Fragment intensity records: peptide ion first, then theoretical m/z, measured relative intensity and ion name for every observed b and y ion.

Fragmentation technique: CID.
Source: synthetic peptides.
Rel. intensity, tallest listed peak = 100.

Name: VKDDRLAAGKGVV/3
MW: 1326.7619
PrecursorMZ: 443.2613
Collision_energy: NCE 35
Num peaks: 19
228.171 7 b2
229.616 2 b4^2
301.187 6 y7^2
307.666 2 b5^2
343.198 8 b3
364.208 3 b6^2
399.727 6 b7^2
435.780 16 y9^2
458.225 1 b4
459.293 3 y5
493.293 32 y10^2
527.804 19 b10^2
530.330 6 y6
550.807 100 y11^2
556.315 7 b11^2
601.367 5 y7
605.849 12 b12^2
614.854 45 y12^2
727.410 2 b6

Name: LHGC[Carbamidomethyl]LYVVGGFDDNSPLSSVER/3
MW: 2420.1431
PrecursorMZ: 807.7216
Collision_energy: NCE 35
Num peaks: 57
251.150 2 b2
304.162 7 y2
394.219 18 y7^2
403.230 9 y3
422.213 5 b7^2
437.735 5 y8^2
468.202 4 b4
471.747 6 b8^2
490.262 27 y4
494.757 3 y9^2
500.258 4 b9^2
528.768 6 b10^2
552.270 10 y10^2
577.294 39 y5
581.286 8 b5
602.303 10 b11^2
609.784 4 y11^2
659.816 8 b12^2
683.318 13 y12^2
690.378 10 y6
711.828 6 y13^2
717.330 16 b13^2
740.339 42 y14^2
744.350 22 b6
774.351 35 b14^2
787.431 100 y7
789.873 59 y15^2
817.867 6 b15^2
839.408 11 y16^2
843.418 53 b7
866.393 2 b16^2
874.463 29 y8
920.939 15 y17^2
922.935 24 b17^2
942.487 56 b8
966.451 17 b18^2
977.481 3 y18^2
988.506 12 y9
999.508 16 b9
1009.967 23 b19^2
1056.530 14 b10
1057.497 9 y19^2
1059.502 10 b20^2
1086.007 5 y20^2
1103.533 12 y10
1124.023 14 b21^2
1154.537 3 y21^2
1203.598 11 b11
1218.560 14 y11
1318.625 5 b12
1365.628 2 y12
1422.650 3 y13
1433.652 2 b13
1479.671 8 y14
1547.695 2 b14
1578.740 1 y15
1634.727 6 b15

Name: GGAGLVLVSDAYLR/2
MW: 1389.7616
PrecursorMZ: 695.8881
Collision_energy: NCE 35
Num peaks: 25
243.109 3 b4
288.203 10 y2
356.193 19 b5
412.219 3 y7^2
451.266 21 y3
455.261 37 b6
468.761 3 y8^2
518.295 3 y9^2
522.303 13 y4
568.345 37 b7
574.837 3 y10^2
603.348 5 y11^2
637.330 45 y5
638.867 21 y12^2
667.414 58 b8
724.362 99 y6
754.446 23 b9
823.431 83 y7
869.473 7 b10
936.515 100 y8
940.510 14 b11
1035.583 45 y9
1103.573 8 b12
1148.667 3 y10
1216.657 12 b13

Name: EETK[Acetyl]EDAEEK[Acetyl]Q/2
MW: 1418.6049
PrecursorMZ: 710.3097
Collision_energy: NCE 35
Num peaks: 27
259.092 2 b2
317.182 26 y2
323.656 1 y5^2
330.148 4 b5^2
360.140 4 b3
381.169 2 y6^2
387.661 14 b6^2
445.691 1 y7^2
446.225 45 y3
487.701 3 b8^2
530.246 26 b4
552.222 17 b9^2
575.267 47 y4
581.267 7 y9^2
637.275 93 b10^2
645.788 20 y10^2
646.304 61 y5
659.288 44 b5
761.331 41 y6
774.315 34 b6
845.352 70 b7
890.374 23 y7
974.395 69 b8
1060.479 10 y8
1103.438 33 b9
1273.543 100 b10
1290.570 2 y10

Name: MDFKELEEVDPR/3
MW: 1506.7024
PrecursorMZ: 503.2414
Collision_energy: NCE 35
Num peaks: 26
175.119 3 y1
243.637 3 y4^2
247.075 4 b2
261.623 1 b4^2
272.172 73 y2
326.144 2 b5^2
382.686 1 b6^2
387.199 3 y3
394.143 2 b3
429.222 1 y7^2
447.207 5 b7^2
486.267 13 y4
493.743 9 y8^2
511.729 7 b8^2
522.238 1 b4
557.791 1 y9^2
561.263 11 b9^2
615.310 5 y5
618.776 100 b10^2
631.325 7 y10^2
651.281 2 b5
667.303 1 b11^2
688.838 20 y11^2
764.365 7 b6
893.407 5 b7
1022.450 3 b8

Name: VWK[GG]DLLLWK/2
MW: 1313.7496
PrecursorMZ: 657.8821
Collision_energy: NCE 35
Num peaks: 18
286.155 24 b2
333.192 35 y2
446.276 38 y3
491.790 5 b7^2
515.308 25 y7^2
528.293 48 b3
559.360 22 y4
584.829 11 b8^2
608.348 100 y8^2
643.320 12 b4
672.444 19 y5
756.404 10 b5
787.471 76 y6
869.488 27 b6
982.572 36 b7
1029.609 100 y7
1168.651 33 b8
1215.688 1 y8

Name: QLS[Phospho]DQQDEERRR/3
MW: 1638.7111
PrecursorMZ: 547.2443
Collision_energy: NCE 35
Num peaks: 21
175.119 6 y1
242.150 4 b2
244.164 21 y3^2
308.686 19 y4^2
331.220 3 y2
373.207 100 y5^2
409.148 27 b3
430.720 26 y6^2
487.321 5 y3
494.750 36 y7^2
524.175 12 b4
558.779 87 y8^2
616.364 56 y4
652.234 13 b5
655.256 2 b10^2
699.792 37 y10^2
733.307 2 b11^2
756.334 4 y11^2
780.292 12 b6
860.433 2 y6
895.319 2 b7

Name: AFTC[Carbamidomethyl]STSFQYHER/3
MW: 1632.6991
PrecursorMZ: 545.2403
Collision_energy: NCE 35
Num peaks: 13
219.113 6 b2
304.162 1 y2
320.160 2 b3
440.209 2 y6^2
441.220 3 y3
483.725 2 y7^2
534.249 5 y8^2
577.765 16 y9^2
604.284 4 y4
657.780 25 y10^2
708.304 100 y11^2
732.342 1 y5
781.838 2 y12^2

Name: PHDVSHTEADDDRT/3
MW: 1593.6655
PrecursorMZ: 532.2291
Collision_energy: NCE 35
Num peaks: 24
235.119 54 b2
276.167 18 y2
337.156 16 b6^2
350.146 7 b3
387.680 23 b7^2
391.194 84 y3
449.214 12 b4
452.201 19 b8^2
461.691 16 y8^2
487.720 23 b9^2
506.221 19 y4
536.246 5 b5
545.233 16 b10^2
573.737 12 y10^2
602.747 84 b11^2
621.247 28 y5
623.271 19 y11^2
660.260 19 b12^2
673.305 26 b6
680.784 100 y12^2
692.285 49 y6
749.314 47 y13^2
821.327 28 y7
922.375 18 y8

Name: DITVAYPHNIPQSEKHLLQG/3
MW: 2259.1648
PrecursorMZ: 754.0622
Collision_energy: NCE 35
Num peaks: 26
229.118 2 b2
330.166 5 b3
412.735 2 y7^2
429.234 3 b4
500.271 5 b5
567.325 2 y5
568.807 10 y10^2
611.317 4 b11^2
625.349 3 y11^2
663.335 4 b6
682.370 1 y12^2
695.420 3 y6
718.862 1 b13^2
799.426 34 y14^2
880.958 47 y15^2
897.446 1 b8
911.495 3 y8
915.960 3 b16^2
916.476 100 y16^2
966.010 19 y17^2
972.502 5 b17^2
1011.489 1 b9
1016.534 67 y18^2
1029.044 21 b18^2
1124.573 6 b10
1136.606 9 y10

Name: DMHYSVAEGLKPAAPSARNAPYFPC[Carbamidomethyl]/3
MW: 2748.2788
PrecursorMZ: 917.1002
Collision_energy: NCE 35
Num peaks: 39
276.101 10 y2
384.134 2 b3
423.170 3 y3
547.197 3 b4
548.256 2 y9^2
552.245 5 b10^2
634.229 2 b5
640.298 2 y11^2
664.819 14 b12^2
683.286 4 y5
733.297 2 b6
735.856 2 b14^2
754.323 1 y6
759.862 2 y14^2
784.382 1 b15^2
804.334 3 b7
823.909 4 y15^2
827.898 19 b16^2
863.417 6 b17^2
880.451 2 y16^2
908.962 4 y17^2
933.377 4 b8
973.483 3 y18^2
990.399 2 b9
1009.002 6 y19^2
1024.467 2 y8
1034.007 11 b20^2
1058.536 2 y20^2
1082.534 1 b21^2
1102.052 11 y21^2
1103.483 13 b10
1164.066 10 b22^2
1183.583 10 y22^2
1231.578 4 b11
1237.600 100 b23^2
1252.113 1 y23^2
1279.589 7 y11
1421.663 2 y13
1518.716 4 y14

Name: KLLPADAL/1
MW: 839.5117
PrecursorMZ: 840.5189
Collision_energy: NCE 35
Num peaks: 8
355.270 29 b3
452.323 2 b4
486.256 100 y5
523.360 12 b5
599.340 26 y6
638.387 63 b6
709.424 42 b7
712.424 4 y7

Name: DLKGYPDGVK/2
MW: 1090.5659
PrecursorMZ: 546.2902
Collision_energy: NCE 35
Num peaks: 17
229.118 1 b2
303.203 22 y3
339.676 3 y6^2
357.213 2 b3
414.235 3 b4
423.703 10 b8^2
432.235 62 y8^2
488.777 100 y9^2
515.282 17 y5
577.298 8 b5
674.351 2 b6
678.346 8 y6
735.367 86 y7
789.378 19 b7
846.399 2 b8
863.462 11 y8
945.468 5 b9

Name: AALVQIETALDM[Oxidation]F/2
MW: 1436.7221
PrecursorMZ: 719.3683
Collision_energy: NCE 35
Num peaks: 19
256.166 13 b3
313.122 22 y2
355.234 27 b4
428.149 54 y3
483.293 36 b5
541.233 61 y4
596.377 100 b6
612.270 54 y5
713.317 7 y6
725.419 6 b7
826.467 33 b8
842.360 100 y7
897.504 51 b9
955.444 54 y8
1010.588 82 b10
1083.503 43 y9
1125.615 27 b11
1182.571 12 y10
1272.650 18 b12